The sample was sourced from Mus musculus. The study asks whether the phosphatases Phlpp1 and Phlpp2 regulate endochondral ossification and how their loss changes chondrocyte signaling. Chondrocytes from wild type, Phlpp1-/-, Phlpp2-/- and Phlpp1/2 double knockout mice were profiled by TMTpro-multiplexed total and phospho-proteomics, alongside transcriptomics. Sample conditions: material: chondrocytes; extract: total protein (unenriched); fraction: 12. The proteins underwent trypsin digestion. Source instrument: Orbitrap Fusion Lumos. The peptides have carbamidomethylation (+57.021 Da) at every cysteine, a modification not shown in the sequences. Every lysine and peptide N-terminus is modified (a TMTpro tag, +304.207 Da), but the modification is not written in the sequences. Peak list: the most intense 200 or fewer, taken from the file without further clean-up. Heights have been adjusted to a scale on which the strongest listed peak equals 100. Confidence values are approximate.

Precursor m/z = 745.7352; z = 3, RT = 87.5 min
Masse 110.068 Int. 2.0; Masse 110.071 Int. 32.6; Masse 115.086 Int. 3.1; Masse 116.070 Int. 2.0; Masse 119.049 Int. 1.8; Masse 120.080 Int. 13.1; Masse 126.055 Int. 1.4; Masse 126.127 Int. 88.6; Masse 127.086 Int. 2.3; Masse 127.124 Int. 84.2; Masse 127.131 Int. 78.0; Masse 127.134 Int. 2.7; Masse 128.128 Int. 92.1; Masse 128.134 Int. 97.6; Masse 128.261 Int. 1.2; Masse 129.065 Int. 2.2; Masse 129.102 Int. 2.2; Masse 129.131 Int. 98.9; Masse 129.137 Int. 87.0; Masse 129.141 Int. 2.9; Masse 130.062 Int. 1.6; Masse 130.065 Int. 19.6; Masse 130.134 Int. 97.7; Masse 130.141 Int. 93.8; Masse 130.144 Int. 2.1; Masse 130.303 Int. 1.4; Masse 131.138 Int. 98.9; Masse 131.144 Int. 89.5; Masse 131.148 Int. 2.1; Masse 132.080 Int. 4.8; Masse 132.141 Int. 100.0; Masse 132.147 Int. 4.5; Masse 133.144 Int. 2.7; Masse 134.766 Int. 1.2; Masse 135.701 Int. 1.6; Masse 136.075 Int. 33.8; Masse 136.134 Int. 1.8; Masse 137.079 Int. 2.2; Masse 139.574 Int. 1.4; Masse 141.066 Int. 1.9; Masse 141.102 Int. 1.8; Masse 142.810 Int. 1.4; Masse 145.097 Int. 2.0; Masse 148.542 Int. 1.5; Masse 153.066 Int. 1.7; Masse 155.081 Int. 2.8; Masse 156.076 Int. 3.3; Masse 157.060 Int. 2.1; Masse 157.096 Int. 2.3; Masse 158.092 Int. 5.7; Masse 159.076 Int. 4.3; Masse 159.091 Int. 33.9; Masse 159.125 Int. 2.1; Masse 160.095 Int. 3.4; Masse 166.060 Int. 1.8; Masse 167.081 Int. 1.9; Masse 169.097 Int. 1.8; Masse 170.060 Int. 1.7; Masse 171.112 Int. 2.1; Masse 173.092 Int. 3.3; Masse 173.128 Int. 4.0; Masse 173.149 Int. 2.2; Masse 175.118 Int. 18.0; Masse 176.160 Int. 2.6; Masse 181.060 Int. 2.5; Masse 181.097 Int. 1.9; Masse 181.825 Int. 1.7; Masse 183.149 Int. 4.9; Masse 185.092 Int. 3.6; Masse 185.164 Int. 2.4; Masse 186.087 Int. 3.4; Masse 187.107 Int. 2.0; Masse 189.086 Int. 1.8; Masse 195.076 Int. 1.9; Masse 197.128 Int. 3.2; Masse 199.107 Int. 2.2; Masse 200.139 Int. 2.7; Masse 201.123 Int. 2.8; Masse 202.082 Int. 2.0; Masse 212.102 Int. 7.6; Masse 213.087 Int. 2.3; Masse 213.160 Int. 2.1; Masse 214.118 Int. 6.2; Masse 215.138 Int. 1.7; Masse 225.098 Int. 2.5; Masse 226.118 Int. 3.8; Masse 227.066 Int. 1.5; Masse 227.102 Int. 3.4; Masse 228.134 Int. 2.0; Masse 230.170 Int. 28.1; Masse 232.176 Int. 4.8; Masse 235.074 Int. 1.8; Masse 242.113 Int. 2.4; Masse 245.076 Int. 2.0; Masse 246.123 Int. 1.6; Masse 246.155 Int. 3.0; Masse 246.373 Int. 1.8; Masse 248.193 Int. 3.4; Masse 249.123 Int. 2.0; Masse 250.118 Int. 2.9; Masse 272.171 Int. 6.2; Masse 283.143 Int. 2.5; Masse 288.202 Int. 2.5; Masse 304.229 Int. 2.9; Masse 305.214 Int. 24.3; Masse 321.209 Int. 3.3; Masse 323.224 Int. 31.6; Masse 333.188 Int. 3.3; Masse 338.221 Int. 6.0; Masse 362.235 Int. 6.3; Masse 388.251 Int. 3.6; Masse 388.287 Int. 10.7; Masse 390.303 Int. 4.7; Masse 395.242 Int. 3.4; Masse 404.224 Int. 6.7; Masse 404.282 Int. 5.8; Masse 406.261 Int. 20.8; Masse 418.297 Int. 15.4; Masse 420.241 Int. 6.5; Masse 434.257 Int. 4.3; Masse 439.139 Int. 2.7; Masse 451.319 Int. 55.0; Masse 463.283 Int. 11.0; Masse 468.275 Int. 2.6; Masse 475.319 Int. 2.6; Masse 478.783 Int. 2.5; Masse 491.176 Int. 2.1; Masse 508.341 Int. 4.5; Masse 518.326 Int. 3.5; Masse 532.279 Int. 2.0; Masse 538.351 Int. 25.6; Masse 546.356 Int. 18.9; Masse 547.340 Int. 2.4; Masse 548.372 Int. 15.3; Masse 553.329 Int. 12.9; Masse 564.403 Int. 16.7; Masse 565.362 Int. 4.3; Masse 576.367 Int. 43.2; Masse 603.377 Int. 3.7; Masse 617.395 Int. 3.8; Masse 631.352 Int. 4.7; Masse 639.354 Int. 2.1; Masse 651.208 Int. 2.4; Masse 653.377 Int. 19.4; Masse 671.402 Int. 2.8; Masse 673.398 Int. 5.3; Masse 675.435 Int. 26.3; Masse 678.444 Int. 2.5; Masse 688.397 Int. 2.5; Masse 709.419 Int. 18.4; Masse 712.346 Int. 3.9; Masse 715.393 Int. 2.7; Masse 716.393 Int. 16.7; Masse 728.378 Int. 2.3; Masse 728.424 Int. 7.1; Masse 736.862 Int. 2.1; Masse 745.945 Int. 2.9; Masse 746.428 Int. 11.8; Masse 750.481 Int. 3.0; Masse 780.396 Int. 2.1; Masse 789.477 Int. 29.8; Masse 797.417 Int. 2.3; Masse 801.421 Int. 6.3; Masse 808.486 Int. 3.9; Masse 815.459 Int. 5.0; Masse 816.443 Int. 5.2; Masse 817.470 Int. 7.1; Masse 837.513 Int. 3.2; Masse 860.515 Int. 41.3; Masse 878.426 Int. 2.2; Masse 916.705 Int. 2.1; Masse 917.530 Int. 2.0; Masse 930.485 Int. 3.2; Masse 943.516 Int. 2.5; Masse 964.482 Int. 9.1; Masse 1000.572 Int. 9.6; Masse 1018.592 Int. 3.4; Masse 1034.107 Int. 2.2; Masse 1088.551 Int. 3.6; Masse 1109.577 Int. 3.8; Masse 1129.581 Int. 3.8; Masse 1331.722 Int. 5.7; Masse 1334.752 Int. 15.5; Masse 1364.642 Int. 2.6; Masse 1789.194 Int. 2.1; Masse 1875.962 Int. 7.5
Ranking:
  TGIVNAWTASNYDSK: 0.99
Modifications: only the fixed ones | Chemical formula: C87[13C]14H157N21[15N]4O31 | Monoisotopic mass: 2234.1828 Da | Mass error: +0.4 ppm | Matched intensity: 68% | Order not fixed by the main ion series: W7-T8, A9-S10
Assignments:
132.141 → tag reporter
129.131 → tag reporter
131.138 → tag reporter
130.134 → tag reporter
128.134 → tag reporter
130.141 → tag reporter
128.128 → tag reporter
131.144 → tag reporter
126.127 → tag reporter
129.137 → tag reporter
127.124 → tag reporter
127.131 → tag reporter
451.319 → y1
576.367 → b3
860.515 → b6
159.091 → immonium W
136.075 → immonium Y
789.477 → b5
675.435 → b4
538.351 → y2
305.214 → cleaved tag
406.261 → b1
653.377 → y3
548.372 → a3
463.283 → b2
816.443 → y4
132.147 → tag reporter
1088.551 → y7
160.095 → immonium W isotope
930.485 → y5
129.141 → tag reporter
133.144 → tag reporter
127.134 → tag reporter
137.079 → immonium Y isotope
130.144 → tag reporter
131.148 → tag reporter